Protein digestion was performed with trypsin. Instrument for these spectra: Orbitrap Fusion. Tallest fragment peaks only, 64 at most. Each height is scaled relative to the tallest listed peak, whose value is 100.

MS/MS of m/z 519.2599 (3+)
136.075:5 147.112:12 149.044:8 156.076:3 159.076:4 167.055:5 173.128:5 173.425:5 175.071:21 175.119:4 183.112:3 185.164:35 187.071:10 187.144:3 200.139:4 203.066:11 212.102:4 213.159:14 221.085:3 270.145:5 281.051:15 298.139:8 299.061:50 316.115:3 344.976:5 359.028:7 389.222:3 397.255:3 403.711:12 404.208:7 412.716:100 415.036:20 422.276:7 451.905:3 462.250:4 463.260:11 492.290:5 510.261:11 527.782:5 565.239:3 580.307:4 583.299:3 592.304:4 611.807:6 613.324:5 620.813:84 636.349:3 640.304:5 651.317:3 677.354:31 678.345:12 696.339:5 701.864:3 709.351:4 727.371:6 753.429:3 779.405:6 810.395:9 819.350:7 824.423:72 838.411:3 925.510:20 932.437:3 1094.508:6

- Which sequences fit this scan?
  DSIGEEPYKDFKK (very high)

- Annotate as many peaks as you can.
  147.11 [y1 +K]; 422.28 [y3 +FK]; 925.51 [y7]; 463.26 [y7++]; 527.78 [y8++ +E]; 592.30 [y9++ +E]; 620.81 [y10++ +G]; 677.35 [y11++ +I]; 451.91 [y11+++]; 203.07 [b2 +DS]; 583.30 [y9-H2O++]; 611.81 [y10-H2O++]; 298.14 [b3-H2O]; 175.07 [a2]; 316.12 [int. GEE]; 779.41 [int. PYKDFK]; 136.08 [Y immonium]